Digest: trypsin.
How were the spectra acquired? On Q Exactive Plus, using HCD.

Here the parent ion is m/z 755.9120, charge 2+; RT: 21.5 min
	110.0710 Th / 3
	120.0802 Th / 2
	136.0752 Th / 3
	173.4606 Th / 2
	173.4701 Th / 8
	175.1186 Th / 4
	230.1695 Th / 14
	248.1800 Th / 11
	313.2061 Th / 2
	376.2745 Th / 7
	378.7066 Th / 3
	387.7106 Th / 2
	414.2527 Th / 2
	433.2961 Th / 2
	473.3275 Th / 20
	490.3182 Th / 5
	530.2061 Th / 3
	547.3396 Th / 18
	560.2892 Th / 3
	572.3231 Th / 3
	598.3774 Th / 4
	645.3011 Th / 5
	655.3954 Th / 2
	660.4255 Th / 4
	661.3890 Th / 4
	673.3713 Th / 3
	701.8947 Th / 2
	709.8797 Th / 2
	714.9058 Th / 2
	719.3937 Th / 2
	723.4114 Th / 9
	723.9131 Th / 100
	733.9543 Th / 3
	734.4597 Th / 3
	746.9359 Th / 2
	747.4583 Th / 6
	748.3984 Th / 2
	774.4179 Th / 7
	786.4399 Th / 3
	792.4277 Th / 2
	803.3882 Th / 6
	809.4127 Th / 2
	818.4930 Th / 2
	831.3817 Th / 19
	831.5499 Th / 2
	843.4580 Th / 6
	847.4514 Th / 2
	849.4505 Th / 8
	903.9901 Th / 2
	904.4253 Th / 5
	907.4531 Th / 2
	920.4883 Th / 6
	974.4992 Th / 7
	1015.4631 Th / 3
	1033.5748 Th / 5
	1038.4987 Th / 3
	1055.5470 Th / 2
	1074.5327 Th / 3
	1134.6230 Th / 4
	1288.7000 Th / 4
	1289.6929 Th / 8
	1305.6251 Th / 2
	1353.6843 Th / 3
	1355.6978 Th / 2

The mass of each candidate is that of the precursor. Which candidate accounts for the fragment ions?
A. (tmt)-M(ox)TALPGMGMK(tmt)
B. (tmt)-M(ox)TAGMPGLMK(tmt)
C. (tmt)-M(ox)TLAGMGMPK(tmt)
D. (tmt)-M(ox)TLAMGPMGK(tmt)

Option C.

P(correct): 99%
Annotation: {"precursor-CH4SO^2": 723.9131, "y2": 473.3275, "whole tag": 230.1695, "y6": 849.4505, "b8-CH4SO": 974.4992, "y1": 376.2745, "b7-CH4SO": 843.4580, "y7": 920.4883, "y8": 1033.5748, "y9": 1134.6230, "y4": 661.3890, "b4-CH4SO": 598.3774, "b6-CH4SO": 786.4399, "b8": 1038.4987, "b2-CH4SO": 414.2527, "b5": 719.3937, "b5-CH4SO": 655.3954, "b7": 907.4531, "y5": 792.4277}